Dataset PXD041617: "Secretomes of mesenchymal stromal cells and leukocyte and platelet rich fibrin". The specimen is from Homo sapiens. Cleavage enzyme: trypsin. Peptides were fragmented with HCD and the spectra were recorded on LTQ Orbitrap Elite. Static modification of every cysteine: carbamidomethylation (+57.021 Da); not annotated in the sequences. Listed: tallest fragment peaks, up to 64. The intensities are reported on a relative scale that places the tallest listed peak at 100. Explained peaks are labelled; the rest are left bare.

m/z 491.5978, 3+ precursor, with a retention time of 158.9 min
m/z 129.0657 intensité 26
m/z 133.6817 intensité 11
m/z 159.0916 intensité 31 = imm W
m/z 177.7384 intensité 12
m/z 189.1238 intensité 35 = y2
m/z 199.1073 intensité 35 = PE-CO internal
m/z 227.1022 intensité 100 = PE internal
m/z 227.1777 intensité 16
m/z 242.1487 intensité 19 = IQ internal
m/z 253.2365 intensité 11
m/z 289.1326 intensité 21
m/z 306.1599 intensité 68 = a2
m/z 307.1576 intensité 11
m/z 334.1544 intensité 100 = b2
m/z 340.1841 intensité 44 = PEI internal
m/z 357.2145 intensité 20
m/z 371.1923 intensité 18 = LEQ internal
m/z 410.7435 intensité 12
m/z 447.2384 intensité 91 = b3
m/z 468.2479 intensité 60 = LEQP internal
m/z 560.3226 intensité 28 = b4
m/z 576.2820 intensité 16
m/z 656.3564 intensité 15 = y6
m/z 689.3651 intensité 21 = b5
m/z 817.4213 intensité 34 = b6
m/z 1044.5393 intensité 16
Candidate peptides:
1. WFLLEQPEIQVA (prob. 0.99)
Chemical formula: C71H105N15O19
Matched intensity: 80%
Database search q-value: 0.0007
Taxon: Homo sapiens
Cleavage: one end was not made by the enzyme
Order not fixed by the main ion series: W1-F2, P7-Q10, V11-A12